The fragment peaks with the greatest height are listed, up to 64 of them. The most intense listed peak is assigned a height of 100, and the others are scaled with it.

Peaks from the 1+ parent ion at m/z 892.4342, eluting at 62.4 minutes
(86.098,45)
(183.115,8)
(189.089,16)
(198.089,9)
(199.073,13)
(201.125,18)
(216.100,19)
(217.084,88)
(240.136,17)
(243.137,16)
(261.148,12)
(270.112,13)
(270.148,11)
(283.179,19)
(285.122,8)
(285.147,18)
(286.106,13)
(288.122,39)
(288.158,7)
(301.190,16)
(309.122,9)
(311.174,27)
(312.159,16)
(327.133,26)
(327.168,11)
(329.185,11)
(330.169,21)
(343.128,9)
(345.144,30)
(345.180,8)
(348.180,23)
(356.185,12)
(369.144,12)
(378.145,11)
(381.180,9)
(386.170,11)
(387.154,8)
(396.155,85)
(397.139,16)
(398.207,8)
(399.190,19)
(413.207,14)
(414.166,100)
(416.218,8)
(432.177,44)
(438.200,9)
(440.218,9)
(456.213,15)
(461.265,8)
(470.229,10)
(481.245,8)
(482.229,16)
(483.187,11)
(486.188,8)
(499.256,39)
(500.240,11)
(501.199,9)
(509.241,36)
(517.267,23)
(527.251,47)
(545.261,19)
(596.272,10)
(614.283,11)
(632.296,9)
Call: SEAGSISEL (confidence 99%)
Modifications: none; Chemical formula: C36H61N9O17; Mass error: +9.4 ppm; Explained intensity: 53%; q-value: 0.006; Source protein: Neuron navigator 1 (NAV1, Q8NEY1); Residues: 1631-1639; Protein's organism: Homo sapiens; Observed mass: 891.427 Da
Identified fragments:
(86.098,45) <immonium L/I>
(183.115,8) <SI-18 internal>
(189.089,16) <a2>
(198.089,9) <AGS-18 internal>
(199.073,13) <none>
(201.125,18) <SI internal>
(216.100,19) <AGS internal>
(217.084,88) <b2>
(240.136,17) <none>
(243.137,16) <y2-18>
(261.148,12) <y2>
(270.112,13) <none>
(270.148,11) <SIS-18 internal>
(283.179,19) <none>
(285.122,8) <none>
(285.147,18) <none>
(286.106,13) <none>
(288.122,39) <b3>
(288.158,7) <SIS internal>
(301.190,16) <none>
(309.122,9) <none>
(311.174,27) <none>
(312.159,16) <none>
(327.133,26) <b4-18>
(327.168,11) <none>
(329.185,11) <AGSI internal>
(330.169,21) <y3-18>
(343.128,9) <none>
(345.144,30) <b4>
(345.180,8) <GSIS internal>
(348.180,23) <y3>
(356.185,12) <none>
(369.144,12) <none>
(378.145,11) <none>
(381.180,9) <none>
(386.170,11) <none>
(387.154,8) <none>
(396.155,85) <none>
(397.139,16) <none>
(398.207,8) <none>
(399.190,19) <none>
(413.207,14) <none>
(414.166,100) <b5-18>
(416.218,8) <none>
(432.177,44) <b5>
(438.200,9) <none>
(440.218,9) <none>
(456.213,15) <none>
(461.265,8) <y4>
(470.229,10) <none>
(481.245,8) <none>
(482.229,16) <none>
(483.187,11) <none>
(486.188,8) <none>
(499.256,39) <none>
(500.240,11) <none>
(501.199,9) <none>
(509.241,36) <none>
(517.267,23) <a6>
(527.251,47) <b6-18>
(545.261,19) <b6>
(596.272,10) <none>
(614.283,11) <b7-18>
(632.296,9) <b7>

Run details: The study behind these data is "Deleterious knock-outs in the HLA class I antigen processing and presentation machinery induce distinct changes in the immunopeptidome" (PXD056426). The sample under study is from Homo sapiens. Sample conditions: strain: HAP1; material: cultured cells; extract: HLA class I immunopeptides (W6/32 immunoprecipitation). The peptides were not produced by a protease digestion step. The fragmentation method was HCD, and the measurements were made on Q Exactive HF.